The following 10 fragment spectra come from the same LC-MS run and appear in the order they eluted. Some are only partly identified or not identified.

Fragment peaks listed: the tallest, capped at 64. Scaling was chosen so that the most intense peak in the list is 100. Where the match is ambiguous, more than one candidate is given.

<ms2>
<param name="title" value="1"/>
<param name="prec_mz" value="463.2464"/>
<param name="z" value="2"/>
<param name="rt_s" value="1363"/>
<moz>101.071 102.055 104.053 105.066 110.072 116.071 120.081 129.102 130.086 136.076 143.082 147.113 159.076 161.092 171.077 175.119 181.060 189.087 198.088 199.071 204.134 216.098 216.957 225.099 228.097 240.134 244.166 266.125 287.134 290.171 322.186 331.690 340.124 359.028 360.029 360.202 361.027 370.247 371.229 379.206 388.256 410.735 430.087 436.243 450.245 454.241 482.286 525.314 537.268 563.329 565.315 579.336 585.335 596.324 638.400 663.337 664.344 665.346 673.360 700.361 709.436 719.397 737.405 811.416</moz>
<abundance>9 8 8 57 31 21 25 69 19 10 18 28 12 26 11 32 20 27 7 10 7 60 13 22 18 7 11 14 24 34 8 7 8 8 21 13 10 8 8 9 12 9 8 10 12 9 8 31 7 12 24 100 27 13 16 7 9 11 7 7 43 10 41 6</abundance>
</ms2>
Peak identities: 579.34: y5 | 737.41: y7 | 290.17: y5^2+ | 175.12: y1 | 110.07: H immonium | 189.09: b2 | 161.09: a2 | 228.10: b3-H2O | 360.20: y7-H2O^2+ | 171.08: b2-H2O | 719.40: y7-H2O | 454.24: p-H2O^2+ | 482.29: y4 | 331.69: y6-H2O^2+
ID: STGTPGHLR
Chance of being right: 0.98
Not ruled out: none
Modifications: none; Elemental formula: C38H64N14O13; Protein: Oxidation resistance protein 1 (OXR1, Q8N573); Protein positions: 388-396; Species: Homo sapiens

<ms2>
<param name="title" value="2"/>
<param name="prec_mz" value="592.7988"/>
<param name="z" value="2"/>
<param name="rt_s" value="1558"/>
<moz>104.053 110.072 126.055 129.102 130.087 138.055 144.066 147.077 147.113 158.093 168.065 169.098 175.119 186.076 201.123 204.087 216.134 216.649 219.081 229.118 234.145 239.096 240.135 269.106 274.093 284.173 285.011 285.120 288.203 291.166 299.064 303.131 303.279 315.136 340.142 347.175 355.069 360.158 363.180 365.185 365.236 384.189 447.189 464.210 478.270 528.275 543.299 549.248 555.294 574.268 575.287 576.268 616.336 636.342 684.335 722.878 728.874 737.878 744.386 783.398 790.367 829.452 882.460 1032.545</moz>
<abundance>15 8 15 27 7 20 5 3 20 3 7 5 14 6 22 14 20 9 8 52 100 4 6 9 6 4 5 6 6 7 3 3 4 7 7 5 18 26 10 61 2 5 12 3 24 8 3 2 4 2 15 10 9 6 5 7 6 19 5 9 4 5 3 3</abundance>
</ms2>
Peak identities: 129.10: y1-H2O | 147.11: y1 | 783.40: y7 | 110.07: H immonium | 130.09: y1-NH3 | 285.12: b4-H2O | 684.34: y6 | 384.19: b5-H2O | 555.29: y5 | 284.17: y2 | 303.13: b4 | 882.46: y8
ID: SGGTVVEN(+0.98)GVHK
Chance of being right: 0.85
Not ruled out: another sequence or form [0.15]
Modifications: deamidation on N8; Elemental formula: C49H81N15O19

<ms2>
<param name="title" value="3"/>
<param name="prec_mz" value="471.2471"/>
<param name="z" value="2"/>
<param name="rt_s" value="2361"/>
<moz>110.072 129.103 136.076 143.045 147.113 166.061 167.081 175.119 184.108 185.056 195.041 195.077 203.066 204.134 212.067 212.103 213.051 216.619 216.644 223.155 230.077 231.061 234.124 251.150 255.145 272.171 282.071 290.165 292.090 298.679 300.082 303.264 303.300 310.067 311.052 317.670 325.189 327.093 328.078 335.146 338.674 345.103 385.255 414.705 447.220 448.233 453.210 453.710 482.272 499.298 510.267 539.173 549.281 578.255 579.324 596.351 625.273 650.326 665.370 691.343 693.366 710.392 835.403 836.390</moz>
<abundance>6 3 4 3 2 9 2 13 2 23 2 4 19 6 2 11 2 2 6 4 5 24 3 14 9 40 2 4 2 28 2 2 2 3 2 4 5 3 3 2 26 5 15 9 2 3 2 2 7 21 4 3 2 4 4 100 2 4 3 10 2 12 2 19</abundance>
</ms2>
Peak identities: 251.15: b2 | 691.34: y6 | 414.71: y7^2+ | 110.07: H immonium | 204.13: y2 | 578.26: y5 | 223.16: a2 | 129.10: y1-H2O | 147.11: y1 | 447.22: y4
ID: IHLMQN(+0.98)GK
Chance of being right: 0.55
Not ruled out: LHIGMENK [0.25]; IHLMQ(+0.98)NGK [0.05]; another sequence or form [0.15]

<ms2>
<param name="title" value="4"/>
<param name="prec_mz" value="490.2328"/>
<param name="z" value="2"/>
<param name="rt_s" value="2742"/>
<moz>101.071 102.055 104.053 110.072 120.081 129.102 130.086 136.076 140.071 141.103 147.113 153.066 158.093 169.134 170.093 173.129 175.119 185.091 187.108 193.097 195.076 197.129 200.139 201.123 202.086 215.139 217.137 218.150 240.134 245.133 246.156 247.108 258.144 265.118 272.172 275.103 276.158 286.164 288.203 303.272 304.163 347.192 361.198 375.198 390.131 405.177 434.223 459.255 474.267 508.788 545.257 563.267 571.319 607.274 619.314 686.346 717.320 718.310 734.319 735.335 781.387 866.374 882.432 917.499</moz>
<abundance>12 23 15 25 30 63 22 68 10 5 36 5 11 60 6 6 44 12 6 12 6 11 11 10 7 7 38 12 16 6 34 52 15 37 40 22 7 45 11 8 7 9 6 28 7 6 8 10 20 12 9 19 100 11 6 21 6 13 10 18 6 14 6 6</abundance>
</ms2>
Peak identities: 129.10: y1-H2O | 217.14: a2 | 147.11: y1 | 102.06: E immonium | 130.09: y1-NH3 | 735.34: y6 | 104.05: M immonium | 866.37: y7 | 718.31: y6-NH3 | 101.07: Q immonium | 218.15: y2 | 607.27: y5 | 200.14: y2-H2O | 201.12: y2-NH3 | 347.19: y3 | 717.32: y6-H2O | 245.13: b2
ID: IMQMEEAK
Chance of being right: 0.99
Not ruled out: none
Modifications: none; Elemental formula: C40H70N10O14S2; Protein: Kinesin-like protein KIF21A (KIF21A, Q7Z4S6); Protein positions: 1010-1017; Species: Homo sapiens

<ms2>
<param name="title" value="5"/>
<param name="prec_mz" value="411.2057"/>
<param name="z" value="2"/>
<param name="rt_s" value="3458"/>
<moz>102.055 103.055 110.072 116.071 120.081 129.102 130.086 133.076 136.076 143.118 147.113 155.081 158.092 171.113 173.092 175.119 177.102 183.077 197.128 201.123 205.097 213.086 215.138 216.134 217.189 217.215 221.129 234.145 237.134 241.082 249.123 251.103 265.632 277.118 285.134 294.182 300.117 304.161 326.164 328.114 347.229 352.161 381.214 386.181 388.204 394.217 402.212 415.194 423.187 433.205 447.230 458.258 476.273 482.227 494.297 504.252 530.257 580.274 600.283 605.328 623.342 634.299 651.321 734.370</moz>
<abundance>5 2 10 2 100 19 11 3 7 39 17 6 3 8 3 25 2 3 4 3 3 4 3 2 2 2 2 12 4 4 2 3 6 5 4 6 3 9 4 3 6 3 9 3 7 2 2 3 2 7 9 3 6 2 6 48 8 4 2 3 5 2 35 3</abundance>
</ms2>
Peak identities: 120.08: F immonium | 129.10: y1-H2O | 147.11: y1 | 130.09: y1-NH3 | 381.21: y3 | 494.30: y4 | 294.18: y2 | 213.09: b2 | 328.11: b3 | 300.12: a3 | 423.19: b4-H2O
ID: PDDLSFK
Chance of being right: 0.70
Not ruled out: another sequence or form [0.30]

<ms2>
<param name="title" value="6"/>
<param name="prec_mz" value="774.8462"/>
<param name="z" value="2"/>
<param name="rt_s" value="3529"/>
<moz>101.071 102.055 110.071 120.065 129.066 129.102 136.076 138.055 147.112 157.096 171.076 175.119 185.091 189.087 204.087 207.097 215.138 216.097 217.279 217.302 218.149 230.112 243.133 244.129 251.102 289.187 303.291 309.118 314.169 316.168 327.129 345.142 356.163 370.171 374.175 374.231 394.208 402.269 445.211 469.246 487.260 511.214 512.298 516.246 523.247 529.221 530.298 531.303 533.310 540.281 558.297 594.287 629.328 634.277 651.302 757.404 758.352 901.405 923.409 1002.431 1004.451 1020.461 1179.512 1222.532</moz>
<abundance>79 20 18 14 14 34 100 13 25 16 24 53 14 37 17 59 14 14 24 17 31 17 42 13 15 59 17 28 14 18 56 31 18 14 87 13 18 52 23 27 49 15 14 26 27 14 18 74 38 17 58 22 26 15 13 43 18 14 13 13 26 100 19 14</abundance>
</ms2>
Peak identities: 1020.46: y10 | 136.08: Y immonium | 101.07: Q immonium | 207.10: y2 | 327.13: b3-H2O | 189.09: a2 | 345.14: b3 | 523.25: int PPAQE | 594.29: int PPAQEA | 102.06: a1 | 1179.51: b12 | 394.21: int PPAQ | 511.21: b5-H2O | 120.07: y1 | 529.22: b5 | 923.41: y9
ID: ESQPSPPAQEAGYST
Chance of being right: 0.90
Not ruled out: none
Modifications: none; Elemental formula: C65H97N17O27; Protein: Microtubule-associated protein 2 (MAP2, P11137); Protein positions: 625-639; Species: Homo sapiens

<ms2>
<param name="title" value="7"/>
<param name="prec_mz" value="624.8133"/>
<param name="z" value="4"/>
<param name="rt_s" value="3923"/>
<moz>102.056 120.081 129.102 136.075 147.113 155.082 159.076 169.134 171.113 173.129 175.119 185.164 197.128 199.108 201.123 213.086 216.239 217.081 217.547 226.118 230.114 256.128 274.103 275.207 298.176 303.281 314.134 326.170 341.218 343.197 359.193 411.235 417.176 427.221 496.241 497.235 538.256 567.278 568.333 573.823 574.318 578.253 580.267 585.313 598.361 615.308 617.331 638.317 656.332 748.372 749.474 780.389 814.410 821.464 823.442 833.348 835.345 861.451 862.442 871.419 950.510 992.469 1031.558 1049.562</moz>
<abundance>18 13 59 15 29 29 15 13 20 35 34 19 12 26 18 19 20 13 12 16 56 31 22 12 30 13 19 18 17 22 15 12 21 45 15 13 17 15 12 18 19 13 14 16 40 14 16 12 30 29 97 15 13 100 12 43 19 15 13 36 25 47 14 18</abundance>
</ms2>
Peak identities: 129.10: y1-H2O | 230.11: b2 | 427.22: int IPDT | 598.36: y5 | 871.42: y17^2+ | 656.33: b6 | 748.37: y14-NH3^2+ | 147.11: y1 | 343.20: b3 | 314.13: int PDT | 213.09: b2-NH3 | 326.17: b3-NH3 | 102.06: E immonium | 538.26: b5-NH3 | 638.32: b6-H2O | 275.21: y2
ID: TQIPDTVN(+0.98)GGNSGNLDGEKPPEKK
Chance of being right: 0.40
Not ruled out: TQIPDTVNGGNSGN(+0.98)LDGEKPPEKK [0.25]; TQIPDTVNGGN(+0.98)SGNLDGEKPPEKK [0.20]; another sequence or form [0.15]
Same sequence; the site is what is uncertain.
Protein: Ras-related protein Rab-27B (RAB27B, O00194); Protein positions: 192-215; Species: Homo sapiens

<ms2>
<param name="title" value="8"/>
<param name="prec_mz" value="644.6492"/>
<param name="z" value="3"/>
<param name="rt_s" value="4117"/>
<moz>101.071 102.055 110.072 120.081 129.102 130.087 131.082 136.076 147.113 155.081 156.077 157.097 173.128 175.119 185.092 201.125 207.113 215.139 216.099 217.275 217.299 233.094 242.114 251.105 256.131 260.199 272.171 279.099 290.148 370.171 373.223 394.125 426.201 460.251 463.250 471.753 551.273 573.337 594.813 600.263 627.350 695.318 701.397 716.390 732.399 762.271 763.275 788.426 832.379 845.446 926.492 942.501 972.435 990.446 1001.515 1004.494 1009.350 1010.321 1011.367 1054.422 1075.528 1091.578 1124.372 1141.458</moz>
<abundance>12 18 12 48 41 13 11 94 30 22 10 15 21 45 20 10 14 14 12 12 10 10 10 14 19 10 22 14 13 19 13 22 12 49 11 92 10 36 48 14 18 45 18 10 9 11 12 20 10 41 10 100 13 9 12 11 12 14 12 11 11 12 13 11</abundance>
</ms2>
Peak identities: 942.50: y9 | 471.75: y9^2+ | 460.25: y4 | 175.12: y1 | 845.45: y8 | 573.34: y5 | 272.17: y2 | 155.08: int PG | 173.13: int LS-CO | 788.43: y7 | 185.09: b2 | 256.13: b3 | 370.17: int PGSQ | 701.40: y6 | 157.10: a2 | 600.26: b7-H2O | 373.22: y3 | 972.44: b11-H2O | 101.07: Q immonium | 426.20: b5-H2O | 216.10: int SQ | 832.38: b9 | 242.11: int PGS | 201.13: int LS | 990.45: b11
ID: SPASTSSVN(+0.98)GTPGSQLSTPR
Chance of being right: 0.95
Not ruled out: none
Modifications: deamidation on N9; Elemental formula: C78H130N24O33; Protein: Serine/threonine-protein kinase DCLK1 (DCLK1, O15075); Protein positions: 307-326; Species: Homo sapiens

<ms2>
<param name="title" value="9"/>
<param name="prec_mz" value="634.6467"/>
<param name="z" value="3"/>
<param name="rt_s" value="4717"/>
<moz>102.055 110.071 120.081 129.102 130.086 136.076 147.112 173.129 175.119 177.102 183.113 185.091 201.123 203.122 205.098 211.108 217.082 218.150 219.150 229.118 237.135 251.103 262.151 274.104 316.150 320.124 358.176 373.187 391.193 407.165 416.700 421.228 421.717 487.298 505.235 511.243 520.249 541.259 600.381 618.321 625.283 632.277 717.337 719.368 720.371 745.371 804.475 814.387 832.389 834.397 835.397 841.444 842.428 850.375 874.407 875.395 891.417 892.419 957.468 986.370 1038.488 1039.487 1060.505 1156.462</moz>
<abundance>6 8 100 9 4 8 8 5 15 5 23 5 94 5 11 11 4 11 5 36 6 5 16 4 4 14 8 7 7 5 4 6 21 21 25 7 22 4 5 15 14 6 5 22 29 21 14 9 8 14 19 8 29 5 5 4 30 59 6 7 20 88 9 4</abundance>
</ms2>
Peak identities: 201.12: y2-NH3 | 842.43: y8 | 520.25: b5 | 421.72: y8^2+ | 745.37: b7 | 834.40: b16-NH3^2+ | 625.28: int PPEVSN(+0.98) | 218.15: y2 | 814.39: b8-H2O | 1060.51: b10 | 129.10: y1-H2O | 110.07: H immonium | 832.39: b8 | 147.11: y1 | 373.19: b7^2+ | 102.06: E immonium | 632.28: int PHGDPQ | 957.47: y9 | 407.17: int PHGD | 274.10: int SN(+0.98)A | 416.70: b8^2+ | 316.15: y3-NH3 | 130.09: y1-NH3 | 541.26: int PQSLD
ID: IPHGDPQSLDPPEVSN(+0.98)AK
Chance of being right: 0.85
Not ruled out: another sequence or form [0.15]
Modifications: deamidation on N16; Elemental formula: C82H128N22O30; Protein: A-type potassium channel modulatory protein DPP6 (DPP6, P42658); Protein positions: 224-241; Species: Homo sapiens

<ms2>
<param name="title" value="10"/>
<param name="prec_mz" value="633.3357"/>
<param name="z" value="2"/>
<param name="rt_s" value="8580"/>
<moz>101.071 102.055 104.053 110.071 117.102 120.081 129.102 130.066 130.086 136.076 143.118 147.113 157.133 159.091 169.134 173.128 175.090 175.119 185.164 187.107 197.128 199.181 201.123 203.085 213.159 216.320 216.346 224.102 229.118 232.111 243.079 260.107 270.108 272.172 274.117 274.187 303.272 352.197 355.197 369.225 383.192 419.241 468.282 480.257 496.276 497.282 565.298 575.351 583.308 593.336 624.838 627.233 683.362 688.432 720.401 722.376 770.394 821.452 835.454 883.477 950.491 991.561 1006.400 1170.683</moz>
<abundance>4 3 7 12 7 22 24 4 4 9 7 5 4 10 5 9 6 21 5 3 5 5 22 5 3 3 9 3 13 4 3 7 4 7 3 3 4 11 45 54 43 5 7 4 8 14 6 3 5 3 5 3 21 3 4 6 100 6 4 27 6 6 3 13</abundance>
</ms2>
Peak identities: 770.39: y6 | 369.23: y3 | 355.20: a4 | 383.19: b4 | 883.48: y7 | 201.12: int IS | 175.12: y1 | 683.36: y5 | 497.28: y4 | 352.20: y3-NH3 | 159.09: W immonium | 173.13: int IS-CO | 496.28: b5 | 272.17: y2 | 468.28: a5 | 565.30: b6-H2O | 583.31: b6 | 101.07: Q immonium | 270.11: b3 | 480.26: y4-NH3 | 274.12: int SW
ID: Q(-17.03)SALISWQPPR
Chance of being right: 0.70
Not ruled out: another sequence or form [0.30]

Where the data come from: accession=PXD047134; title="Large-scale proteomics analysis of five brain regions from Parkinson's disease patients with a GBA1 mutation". The specimen is from Homo sapiens. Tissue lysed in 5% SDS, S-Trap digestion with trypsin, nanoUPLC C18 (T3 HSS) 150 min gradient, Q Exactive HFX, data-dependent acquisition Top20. Sample conditions: material: brain tissue; clinical group: idiopathic Parkinson's disease. Enzyme: trypsin. Fragmentation mode: HCD.